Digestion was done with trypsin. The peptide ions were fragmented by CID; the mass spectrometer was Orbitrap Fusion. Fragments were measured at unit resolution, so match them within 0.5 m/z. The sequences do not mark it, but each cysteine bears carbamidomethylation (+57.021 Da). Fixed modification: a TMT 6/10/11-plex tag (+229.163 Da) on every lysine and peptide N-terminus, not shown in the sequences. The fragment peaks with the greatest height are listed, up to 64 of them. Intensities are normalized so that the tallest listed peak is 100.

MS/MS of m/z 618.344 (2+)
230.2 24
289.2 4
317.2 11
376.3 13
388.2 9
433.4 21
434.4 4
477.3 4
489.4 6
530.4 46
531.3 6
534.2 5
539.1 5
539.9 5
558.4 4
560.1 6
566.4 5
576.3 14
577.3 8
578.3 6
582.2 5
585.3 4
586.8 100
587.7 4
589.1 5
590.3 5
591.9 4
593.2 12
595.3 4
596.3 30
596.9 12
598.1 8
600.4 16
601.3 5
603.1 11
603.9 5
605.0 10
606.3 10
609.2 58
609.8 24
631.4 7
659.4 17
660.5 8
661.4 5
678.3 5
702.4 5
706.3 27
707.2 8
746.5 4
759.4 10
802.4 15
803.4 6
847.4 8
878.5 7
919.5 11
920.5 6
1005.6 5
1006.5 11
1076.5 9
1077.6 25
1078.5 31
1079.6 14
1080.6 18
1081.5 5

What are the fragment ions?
[(609.2, "prec-H2O²⁺"), (530.4, "y3"), (706.3, "b5"), (433.4, "y2"), (376.3, "y1"), (317.2, "b1"), (919.5, "y7"), (759.4, "y6"), (707.2, "b5+i"), (631.4, "y4"), (920.5, "y7+i"), (803.4, "b6"), (531.3, "y3+i"), (534.2, "b3"), (678.3, "a5"), (702.4, "y5"), (289.2, "a1"), (434.4, "y2+i"), (477.3, "b2")]

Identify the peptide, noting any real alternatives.
#1 SCGATPGK [99%]

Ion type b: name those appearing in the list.
b1, b2, b3, b5 and b6.